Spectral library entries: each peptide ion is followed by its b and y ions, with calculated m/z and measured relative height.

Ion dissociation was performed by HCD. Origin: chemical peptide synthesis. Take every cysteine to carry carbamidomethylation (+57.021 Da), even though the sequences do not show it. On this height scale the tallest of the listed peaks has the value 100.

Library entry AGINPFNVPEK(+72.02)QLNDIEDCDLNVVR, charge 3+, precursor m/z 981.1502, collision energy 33
m/z:129.066, i:7, ion:b2
m/z:175.119, i:71, ion:y1
m/z:242.150, i:30, ion:b3
m/z:274.187, i:51, ion:y2
m/z:356.193, i:36, ion:b4
m/z:358.208, i:4, ion:y6^2
m/z:373.256, i:27, ion:y3
m/z:487.299, i:47, ion:y4
m/z:600.314, i:22, ion:b6
m/z:600.383, i:76, ion:y5
m/z:714.357, i:18, ion:b7
m/z:715.410, i:38, ion:y6
m/z:813.425, i:100, ion:b8
m/z:910.478, i:6, ion:b9
m/z:1039.521, i:12, ion:b10
m/z:1239.637, i:20, ion:b11
m/z:1367.695, i:17, ion:b12

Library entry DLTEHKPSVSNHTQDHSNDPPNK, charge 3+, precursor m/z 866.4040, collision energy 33
m/z:358.208, i:20, ion:y3
m/z:455.261, i:100, ion:y4
m/z:724.362, i:15, ion:b6
m/z:1071.975, i:18, ion:b19^2

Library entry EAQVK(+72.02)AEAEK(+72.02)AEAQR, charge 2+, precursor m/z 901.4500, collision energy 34
m/z:175.119, i:35, ion:y1
m/z:201.087, i:9, ion:b2
m/z:303.178, i:10, ion:y2
m/z:329.146, i:41, ion:b3
m/z:374.215, i:24, ion:y3
m/z:428.214, i:11, ion:b4
m/z:503.257, i:11, ion:y4
m/z:574.294, i:21, ion:y5
m/z:774.410, i:30, ion:y6
m/z:903.453, i:22, ion:y7
m/z:974.490, i:43, ion:y8
m/z:1103.533, i:58, ion:y9
m/z:1174.570, i:100, ion:y10
m/z:1374.686, i:83, ion:y11
m/z:1473.754, i:28, ion:y12

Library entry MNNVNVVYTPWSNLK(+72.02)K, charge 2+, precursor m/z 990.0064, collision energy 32
m/z:147.113, i:19, ion:y1
m/z:246.091, i:84, ion:b2
m/z:347.229, i:43, ion:y2
m/z:360.134, i:72, ion:b3
m/z:459.202, i:59, ion:b4
m/z:460.313, i:9, ion:y3
m/z:573.245, i:13, ion:b5
m/z:574.356, i:22, ion:y4
m/z:604.819, i:3, ion:y9^2
m/z:661.388, i:28, ion:y5
m/z:672.313, i:40, ion:b6
m/z:703.888, i:2, ion:y11^2
m/z:771.382, i:3, ion:b7
m/z:847.467, i:2, ion:y6
m/z:934.445, i:2, ion:b8
m/z:944.520, i:100, ion:y7
m/z:1035.493, i:8, ion:b9
m/z:1045.568, i:68, ion:y8
m/z:1208.631, i:51, ion:y9
m/z:1307.699, i:54, ion:y10
m/z:1405.657, i:1, ion:b12
m/z:1406.768, i:9, ion:y11
m/z:1520.811, i:30, ion:y12
m/z:1619.879, i:2, ion:y13

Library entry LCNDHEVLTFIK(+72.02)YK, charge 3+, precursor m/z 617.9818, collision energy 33
m/z:147.113, i:48, ion:y1
m/z:274.122, i:12, ion:b2
m/z:310.176, i:44, ion:y2
m/z:312.192, i:6, ion:y4^2
m/z:510.292, i:100, ion:y3
m/z:623.376, i:66, ion:y4
m/z:675.377, i:8, ion:y10^2
m/z:770.445, i:51, ion:y5
m/z:789.912, i:9, ion:y12^2
m/z:871.492, i:77, ion:y6
m/z:984.576, i:35, ion:y7
m/z:1083.645, i:18, ion:y8
m/z:1212.688, i:12, ion:y9

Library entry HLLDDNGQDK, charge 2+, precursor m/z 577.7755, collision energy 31
m/z:147.113, i:21, ion:y1
m/z:251.150, i:100, ion:b2
m/z:262.140, i:17, ion:y2
m/z:364.234, i:9, ion:b3
m/z:383.180, i:2, ion:b7^2
m/z:390.198, i:3, ion:y3
m/z:447.220, i:11, ion:y4
m/z:479.261, i:8, ion:b4
m/z:504.723, i:1, ion:b9^2
m/z:509.246, i:3, ion:y9^2
m/z:561.263, i:31, ion:y5
m/z:594.288, i:8, ion:b5
m/z:676.290, i:9, ion:y6
m/z:708.331, i:2, ion:b6
m/z:765.353, i:7, ion:b7
m/z:791.317, i:17, ion:y7
m/z:893.411, i:5, ion:b8
m/z:904.401, i:77, ion:y8
m/z:1008.438, i:4, ion:b9
m/z:1017.485, i:32, ion:y9

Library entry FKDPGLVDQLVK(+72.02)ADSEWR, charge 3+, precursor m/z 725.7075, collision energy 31
m/z:175.119, i:29, ion:y1
m/z:273.140, i:4, ion:b5^2
m/z:276.171, i:15, ion:b2
m/z:289.140, i:1, ion:y4^2
m/z:329.682, i:1, ion:b6^2
m/z:361.198, i:21, ion:y2
m/z:391.198, i:9, ion:b3
m/z:436.729, i:6, ion:b8^2
m/z:482.230, i:15, ion:y7^2
m/z:490.241, i:12, ion:y3
m/z:500.759, i:9, ion:b9^2
m/z:545.272, i:2, ion:b5
m/z:557.301, i:7, ion:b10^2
m/z:577.273, i:43, ion:y4
m/z:606.835, i:1, ion:b11^2
m/z:658.356, i:12, ion:b6
m/z:692.300, i:36, ion:y5
m/z:706.893, i:3, ion:b12^2
m/z:757.424, i:14, ion:b7
m/z:763.337, i:75, ion:y6
m/z:872.451, i:4, ion:b8
m/z:892.963, i:5, ion:y15^2
m/z:963.453, i:100, ion:y7
m/z:1000.510, i:20, ion:b9
m/z:1062.521, i:41, ion:y8
m/z:1113.594, i:13, ion:b10
m/z:1175.605, i:3, ion:y9
m/z:1212.662, i:4, ion:b11
m/z:1418.691, i:1, ion:y11
m/z:1517.759, i:1, ion:y12

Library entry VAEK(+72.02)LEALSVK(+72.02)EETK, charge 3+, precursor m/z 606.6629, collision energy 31
m/z:147.113, i:77, ion:y1
m/z:171.113, i:73, ion:b2
m/z:248.160, i:32, ion:y2
m/z:307.181, i:2, ion:b5^2
m/z:353.685, i:6, ion:y5^2
m/z:377.203, i:12, ion:y3
m/z:403.219, i:12, ion:y6^2
m/z:446.735, i:6, ion:y7^2
m/z:500.271, i:47, ion:b4
m/z:506.246, i:41, ion:y4
m/z:613.356, i:25, ion:b5
m/z:706.362, i:77, ion:y5
m/z:742.398, i:30, ion:b6
m/z:759.917, i:2, ion:y12^2
m/z:805.430, i:30, ion:y6
m/z:813.435, i:37, ion:b7
m/z:892.462, i:100, ion:y7
m/z:926.519, i:6, ion:b8
m/z:1005.546, i:16, ion:y8
m/z:1013.551, i:3, ion:b9
m/z:1076.583, i:7, ion:y9
m/z:1205.626, i:4, ion:y10

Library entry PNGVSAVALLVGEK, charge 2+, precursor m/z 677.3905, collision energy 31
m/z:147.113, i:73, ion:y1
m/z:212.103, i:70, ion:b2
m/z:269.124, i:100, ion:b3
m/z:333.177, i:50, ion:y3
m/z:368.193, i:41, ion:b4
m/z:432.245, i:31, ion:y4
m/z:526.262, i:12, ion:b6
m/z:545.329, i:23, ion:y5
m/z:625.330, i:9, ion:b7
m/z:658.413, i:9, ion:y6
m/z:696.367, i:11, ion:b8
m/z:729.451, i:37, ion:y7
m/z:809.452, i:6, ion:b9
m/z:828.519, i:24, ion:y8
m/z:899.556, i:31, ion:y9
m/z:922.536, i:1, ion:b10
m/z:986.588, i:88, ion:y10
m/z:1021.604, i:3, ion:b11
m/z:1085.656, i:11, ion:y11
m/z:1142.678, i:26, ion:y12
m/z:1256.721, i:22, ion:y13

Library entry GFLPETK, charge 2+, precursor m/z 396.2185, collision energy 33
m/z:147.113, i:16, ion:y1
m/z:205.097, i:43, ion:b2
m/z:237.632, i:10, ion:y4^2
m/z:248.160, i:78, ion:y2
m/z:294.174, i:1, ion:y5^2
m/z:318.181, i:1, ion:b3
m/z:377.203, i:11, ion:y3
m/z:474.256, i:100, ion:y4
m/z:587.340, i:26, ion:y5

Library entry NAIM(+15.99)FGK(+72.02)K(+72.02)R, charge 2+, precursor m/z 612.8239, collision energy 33
m/z:175.119, i:49, ion:y1
m/z:186.087, i:54, ion:b2
m/z:299.171, i:48, ion:b3
m/z:375.235, i:8, ion:y2
m/z:390.224, i:5, ion:y5^2
m/z:446.207, i:9, ion:b4
m/z:463.742, i:15, ion:y6^2
m/z:520.284, i:6, ion:y7^2
m/z:555.802, i:5, ion:y8^2
m/z:575.351, i:6, ion:y3
m/z:632.373, i:61, ion:y4
m/z:650.297, i:4, ion:b6
m/z:779.441, i:100, ion:y5
m/z:926.476, i:74, ion:y6
m/z:1039.560, i:18, ion:y7

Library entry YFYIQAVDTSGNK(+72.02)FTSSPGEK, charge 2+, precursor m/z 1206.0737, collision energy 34
m/z:147.113, i:5, ion:y1
m/z:311.139, i:100, ion:b2
m/z:333.177, i:7, ion:y3
m/z:430.230, i:64, ion:y4
m/z:474.202, i:52, ion:b3
m/z:517.262, i:24, ion:y5
m/z:587.286, i:10, ion:b4
m/z:604.294, i:24, ion:y6
m/z:705.341, i:24, ion:y7
m/z:786.382, i:10, ion:b6
m/z:852.410, i:22, ion:y8
m/z:1052.526, i:10, ion:y9
m/z:1166.569, i:6, ion:y10
m/z:1223.590, i:14, ion:y11
m/z:1310.622, i:16, ion:y12
m/z:1411.670, i:16, ion:y13
m/z:1526.697, i:32, ion:y14
m/z:1625.765, i:20, ion:y15
m/z:1696.802, i:8, ion:y16

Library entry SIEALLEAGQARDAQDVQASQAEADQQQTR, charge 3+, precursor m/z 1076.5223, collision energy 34
m/z:175.119, i:58, ion:y1
m/z:201.123, i:51, ion:b2
m/z:330.166, i:42, ion:b3
m/z:401.203, i:32, ion:b4
m/z:660.342, i:71, ion:y5
m/z:775.369, i:33, ion:y6
m/z:846.406, i:34, ion:y7
m/z:975.449, i:46, ion:y8
m/z:1046.486, i:100, ion:y9
m/z:1201.058, i:42, ion:y22^2
m/z:1261.577, i:24, ion:y11
m/z:1301.098, i:40, ion:y24^2
m/z:1332.614, i:49, ion:y12
m/z:1460.672, i:43, ion:y13

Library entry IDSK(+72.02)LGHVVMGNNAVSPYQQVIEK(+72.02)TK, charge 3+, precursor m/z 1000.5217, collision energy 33
m/z:147.113, i:23, ion:y1
m/z:229.118, i:17, ion:b2
m/z:248.160, i:21, ion:y2
m/z:316.150, i:11, ion:b3
m/z:448.277, i:56, ion:y3
m/z:461.753, i:6, ion:b8^2
m/z:516.266, i:7, ion:b4
m/z:577.319, i:56, ion:y4
m/z:629.350, i:10, ion:b5
m/z:653.356, i:33, ion:y10^2
m/z:662.340, i:10, ion:b12^2
m/z:690.403, i:67, ion:y5
m/z:696.872, i:9, ion:y11^2
m/z:719.361, i:23, ion:b13^2
m/z:754.880, i:46, ion:b14^2
m/z:789.472, i:35, ion:y6
m/z:823.431, i:41, ion:b7
m/z:896.457, i:9, ion:b17^2
m/z:917.530, i:30, ion:y7
m/z:922.499, i:53, ion:b8
m/z:924.479, i:16, ion:y16^2
m/z:1021.568, i:79, ion:b9
m/z:1039.533, i:8, ion:y18^2
m/z:1045.589, i:31, ion:y8
m/z:1152.608, i:36, ion:b10
m/z:1208.652, i:22, ion:y9
m/z:1209.630, i:21, ion:b11
m/z:1305.705, i:100, ion:y10
m/z:1323.673, i:20, ion:b12
m/z:1342.707, i:12, ion:y23^2
m/z:1392.737, i:98, ion:y11
m/z:1437.715, i:15, ion:b13
m/z:1491.805, i:24, ion:y12
m/z:1508.753, i:20, ion:b14
m/z:1607.821, i:18, ion:b15
m/z:1694.853, i:9, ion:b16